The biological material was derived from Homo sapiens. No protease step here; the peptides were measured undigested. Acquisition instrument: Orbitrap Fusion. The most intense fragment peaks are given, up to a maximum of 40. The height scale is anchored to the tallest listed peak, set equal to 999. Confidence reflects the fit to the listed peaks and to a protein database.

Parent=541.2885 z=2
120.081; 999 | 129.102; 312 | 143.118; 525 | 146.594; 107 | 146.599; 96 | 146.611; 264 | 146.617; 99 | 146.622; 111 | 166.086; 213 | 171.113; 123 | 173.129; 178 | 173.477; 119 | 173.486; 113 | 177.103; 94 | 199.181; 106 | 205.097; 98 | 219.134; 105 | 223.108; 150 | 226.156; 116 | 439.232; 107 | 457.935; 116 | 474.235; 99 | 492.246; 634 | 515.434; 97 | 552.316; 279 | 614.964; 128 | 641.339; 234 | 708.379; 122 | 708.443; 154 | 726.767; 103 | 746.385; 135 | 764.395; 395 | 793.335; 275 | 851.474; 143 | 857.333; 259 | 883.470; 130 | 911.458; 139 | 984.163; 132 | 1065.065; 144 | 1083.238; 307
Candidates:
1. GLFGSKPATGF	very strong
Formula: C51H76N12O14; Error: +1.9 ppm; Matched intensity: 45%; Cleavages seen: 5 of 10; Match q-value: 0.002; From protein: Nucleoporin p58/p45 (NUP58, Q9BVL2); Protein positions: 66-76; Taxon: Homo sapiens
Ions assigned:
120.081; 999 <imm F> | 129.102; 312 <?> | 143.118; 525 <a2> | 146.594; 107 <?> | 146.599; 96 <?> | 146.611; 264 <?> | 146.617; 99 <?> | 146.622; 111 <?> | 166.086; 213 <y1> | 171.113; 123 <b2> | 173.129; 178 <?> | 173.477; 119 <?> | 173.486; 113 <?> | 177.103; 94 <?> | 199.181; 106 <?> | 205.097; 98 <y2-H2O> | 219.134; 105 <?> | 223.108; 150 <y2> | 226.156; 116 <int KP> | 439.232; 107 <?> | 457.935; 116 <?> | 474.235; 99 <y5-H2O> | 492.246; 634 <y5> | 515.434; 97 <?> | 552.316; 279 <?> | 614.964; 128 <?> | 641.339; 234 <?> | 708.379; 122 <?> | 708.443; 154 <?> | 726.767; 103 <?> | 746.385; 135 <y8-H2O> | 764.395; 395 <y8> | 793.335; 275 <?> | 851.474; 143 <?> | 857.333; 259 <?> | 883.470; 130 <?> | 911.458; 139 <y9> | 984.163; 132 <?> | 1065.065; 144 <?> | 1083.238; 307 <?>